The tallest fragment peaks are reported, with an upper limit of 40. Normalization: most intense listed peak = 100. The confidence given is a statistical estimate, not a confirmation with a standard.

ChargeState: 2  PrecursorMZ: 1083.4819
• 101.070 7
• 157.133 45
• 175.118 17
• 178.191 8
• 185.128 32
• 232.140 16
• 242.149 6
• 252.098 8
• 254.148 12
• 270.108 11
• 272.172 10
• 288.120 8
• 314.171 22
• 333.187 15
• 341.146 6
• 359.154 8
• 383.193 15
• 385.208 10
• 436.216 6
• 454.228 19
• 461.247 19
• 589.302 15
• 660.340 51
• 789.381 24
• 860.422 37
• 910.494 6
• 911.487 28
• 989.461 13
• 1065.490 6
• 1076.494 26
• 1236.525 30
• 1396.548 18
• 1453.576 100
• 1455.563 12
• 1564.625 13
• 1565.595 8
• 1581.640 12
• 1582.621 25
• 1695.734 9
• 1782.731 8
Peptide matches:
#1 AIEASLQGC[Carbamidomethyl]C[Carbamidomethyl]SEAEAQQTGR, probability 0.99
Modifications: carbamidomethylation on C9 and carbamidomethylation on C10; Theoretical neutral mass: 2164.9477 Da; Precursor mass error: +0.7 ppm; Explained intensity: 77%; Backbone bonds with an ion: 17 of 19; Observed mass: 2164.949 Da
Assigned peaks: 1453.576 (y13) | 660.340 (y6) | 157.133 (a2) | 860.422 (y8) | 185.128 (b2) | 1236.525 (y11) | 1076.494 (y10) | 789.381 (y7) | 314.171 (b3) | 454.228 (b5-H2O) | 461.247 (y4) | 1396.548 (y12) | 175.118 (y1) | 232.140 (y2) | 589.302 (y5) | 333.187 (y3) | 1564.625 (y14-NH3) | 989.461 (y9) | 1581.640 (y14) | 270.108 (internal-EAS-H2O) | 385.208 (b4) | 288.120 (internal-EAS) | 101.070 (Imm-Q) | 242.149 (internal-LQ)

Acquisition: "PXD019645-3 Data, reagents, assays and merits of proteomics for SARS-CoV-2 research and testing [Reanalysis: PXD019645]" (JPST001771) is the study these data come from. Sample details: material: cells. Enzyme: trypsin. These spectra were measured on Orbitrap Fusion Lumos.